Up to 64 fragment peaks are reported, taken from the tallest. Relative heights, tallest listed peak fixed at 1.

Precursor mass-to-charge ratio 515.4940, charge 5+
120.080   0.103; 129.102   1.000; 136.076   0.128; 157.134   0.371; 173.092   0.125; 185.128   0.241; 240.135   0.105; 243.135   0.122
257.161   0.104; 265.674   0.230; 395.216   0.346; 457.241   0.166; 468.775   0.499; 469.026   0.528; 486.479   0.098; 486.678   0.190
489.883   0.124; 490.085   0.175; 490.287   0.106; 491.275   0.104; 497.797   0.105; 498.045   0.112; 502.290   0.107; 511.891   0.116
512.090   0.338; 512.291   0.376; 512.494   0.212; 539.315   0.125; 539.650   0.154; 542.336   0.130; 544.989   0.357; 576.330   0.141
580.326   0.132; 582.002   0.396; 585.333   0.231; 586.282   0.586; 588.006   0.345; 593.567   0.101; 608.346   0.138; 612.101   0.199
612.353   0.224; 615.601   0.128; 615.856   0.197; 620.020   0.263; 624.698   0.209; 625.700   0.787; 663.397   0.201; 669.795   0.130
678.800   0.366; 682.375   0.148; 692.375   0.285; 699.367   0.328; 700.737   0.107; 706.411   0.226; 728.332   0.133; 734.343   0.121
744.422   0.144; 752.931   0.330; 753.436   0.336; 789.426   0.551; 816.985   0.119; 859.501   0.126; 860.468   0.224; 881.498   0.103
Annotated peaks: 265.674 is y4(2+) | 752.931 is y12(2+) | 502.290 is y12(3+) | 816.985 is y13(2+) +K | 544.989 is y13(3+) | 881.498 is y14(2+) +E | 588.006 is y14(3+) | 625.700 is y15(3+) +L | 663.397 is y16(3+) +I | 706.411 is y17(3+) +E | 489.883 is y20(5+) +KAE | 257.161 is b3 +GAK | 457.241 is b5 +AE | 586.282 is b6 +E | 699.367 is b7 +I | 744.422 is y12-NH3(2+) | 240.135 is b3-NH3 | 120.080 is b3-H2O(2+) | 511.891 is parent-H2O(5+) | 512.090 is parent-NH3(5+) | 136.076 is immonium Y | 490.085 is y20(5+)+i | 490.287 is y20(5+)+2i | 512.291 is parent-NH3(5+)+i | 512.494 is parent-NH3(5+)+2i | 753.436 is y12(2+)+i
First choice: GAKAEEILEKGLKVREYELRKN, very likely
Modifications: none; Molecular formula: C113H193N33O35; Calculated mass: 2572.4337 Da; Matched intensity: 42%; Protein match: Large ribosomal subunit protein uL5 (RPL11, P62913); Protein positions: 76-97; Taxon: Homo sapiens

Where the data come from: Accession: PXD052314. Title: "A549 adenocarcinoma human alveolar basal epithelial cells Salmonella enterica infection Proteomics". The study covers Escherichia coli and Homo sapiens. The sample: strain: A549; material: cells. No protease step here; the peptides were measured undigested. Precursors were fragmented using HCD; instrument: Orbitrap Exploris 480.